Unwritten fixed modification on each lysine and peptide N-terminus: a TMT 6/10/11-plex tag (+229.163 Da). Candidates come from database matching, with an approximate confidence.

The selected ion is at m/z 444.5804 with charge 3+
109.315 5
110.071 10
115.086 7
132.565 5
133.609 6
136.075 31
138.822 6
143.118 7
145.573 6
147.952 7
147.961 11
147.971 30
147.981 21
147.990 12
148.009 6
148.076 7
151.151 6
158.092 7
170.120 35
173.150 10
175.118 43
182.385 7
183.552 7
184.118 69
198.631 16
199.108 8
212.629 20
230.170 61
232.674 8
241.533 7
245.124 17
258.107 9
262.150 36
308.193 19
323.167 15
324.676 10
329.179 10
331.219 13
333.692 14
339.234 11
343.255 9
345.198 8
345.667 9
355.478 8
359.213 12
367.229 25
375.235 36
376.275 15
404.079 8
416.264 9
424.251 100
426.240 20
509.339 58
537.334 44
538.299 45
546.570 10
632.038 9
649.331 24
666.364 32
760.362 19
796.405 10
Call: HGLEQYLSR (prob. 0.99)
Molecular formula: C56[13C]4H95N16[15N]O17
Error: -0.2 ppm
Explained intensity: 61%
Bond coverage: 8 of 8
Source protein: Guided entry of tail-anchored proteins factor (CAMLG, A0A8C0ML22)
Position in protein: 150-158
Organism: Canis lupus
Measured neutral mass: 1330.719 Da
Peak assignments:
y_1: 175.118
y_2: 262.150
y_3: 375.235
y_4: 538.299
b_1: 367.229
b_1²⁺: 184.118
b_2: 424.251
b_2²⁺: 212.629
b_3: 537.334
b_4²⁺: 333.692
y_1-NH3: 158.092
y_2-NH3: 245.124
y_5-NH3: 649.331
y_5-H2O²⁺: 324.676
a_1: 339.234
a_3: 509.339
prec²⁺: 666.364
internal EQ: 258.107
Imm-H: 110.071
Imm-Y: 136.075
intact tag: 230.170

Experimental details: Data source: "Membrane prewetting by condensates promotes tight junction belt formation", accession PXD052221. organism=Canis lupus familiaris. The sample: strain: MDCK-II. Proteins were digested with trypsin. Source instrument: Orbitrap Fusion Lumos.